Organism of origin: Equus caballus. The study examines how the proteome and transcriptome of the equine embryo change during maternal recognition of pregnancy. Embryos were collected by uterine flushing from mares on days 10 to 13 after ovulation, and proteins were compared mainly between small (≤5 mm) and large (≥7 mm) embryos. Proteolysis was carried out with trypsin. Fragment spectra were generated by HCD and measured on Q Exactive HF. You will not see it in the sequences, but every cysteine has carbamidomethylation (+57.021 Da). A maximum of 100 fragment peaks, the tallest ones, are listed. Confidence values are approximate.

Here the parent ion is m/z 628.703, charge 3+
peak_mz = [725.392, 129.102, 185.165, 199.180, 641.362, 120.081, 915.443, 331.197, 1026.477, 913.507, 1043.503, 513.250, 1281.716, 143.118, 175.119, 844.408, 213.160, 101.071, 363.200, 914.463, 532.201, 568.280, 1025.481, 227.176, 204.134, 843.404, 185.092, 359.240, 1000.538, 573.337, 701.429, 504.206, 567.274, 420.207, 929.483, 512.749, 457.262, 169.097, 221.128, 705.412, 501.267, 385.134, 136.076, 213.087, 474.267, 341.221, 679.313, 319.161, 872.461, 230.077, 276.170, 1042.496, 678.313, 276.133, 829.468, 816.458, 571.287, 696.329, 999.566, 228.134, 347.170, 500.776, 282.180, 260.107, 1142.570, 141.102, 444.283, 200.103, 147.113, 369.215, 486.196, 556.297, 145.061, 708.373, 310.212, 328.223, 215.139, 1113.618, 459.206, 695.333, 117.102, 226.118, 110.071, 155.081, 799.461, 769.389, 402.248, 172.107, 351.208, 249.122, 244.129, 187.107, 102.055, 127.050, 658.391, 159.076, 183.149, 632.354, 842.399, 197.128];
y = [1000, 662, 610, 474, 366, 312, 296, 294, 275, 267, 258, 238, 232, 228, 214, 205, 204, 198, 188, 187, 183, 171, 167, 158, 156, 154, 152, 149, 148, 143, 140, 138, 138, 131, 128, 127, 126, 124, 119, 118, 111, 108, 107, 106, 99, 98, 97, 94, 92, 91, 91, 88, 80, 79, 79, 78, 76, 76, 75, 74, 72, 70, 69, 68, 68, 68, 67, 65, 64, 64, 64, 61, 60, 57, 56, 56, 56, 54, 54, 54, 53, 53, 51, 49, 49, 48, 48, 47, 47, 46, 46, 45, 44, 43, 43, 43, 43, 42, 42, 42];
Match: LITFKPALSPDKVDALR
Assignment confidence: 99%
PTMs: none | Elemental formula: C87H146N22O24 | Calculated mass: 1883.0880 Da | Matched intensity: 26% | Bond coverage: 13 of 16 | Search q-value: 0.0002 | Protein: Amine oxidase (LOC100147151, F7CWC8) | Position in protein: 328-344 | Organism: Equus caballus | Observed mass: 1883.087 Da | Residues whose order the peaks leave open: P6-A7, A15-L16
Annotated peaks: {"F immonium": 120.081, "y1": 175.119, "a2": 199.180, "b2": 227.176, "int. PAL": 282.180, "b3-H2O": 310.212, "b3": 328.223, "y3": 359.240, "int. PALS": 369.215, "y8²⁺": 457.262, "y4": 474.267, "y9²⁺": 500.776, "y5": 573.337, "y12-H2O²⁺": 632.354, "y12²⁺": 641.362, "y6": 701.429, "y13²⁺": 705.412, "y7": 816.458, "y15²⁺": 829.468, "y8": 913.507, "y9": 1000.538, "y10": 1113.618, "y12": 1281.716}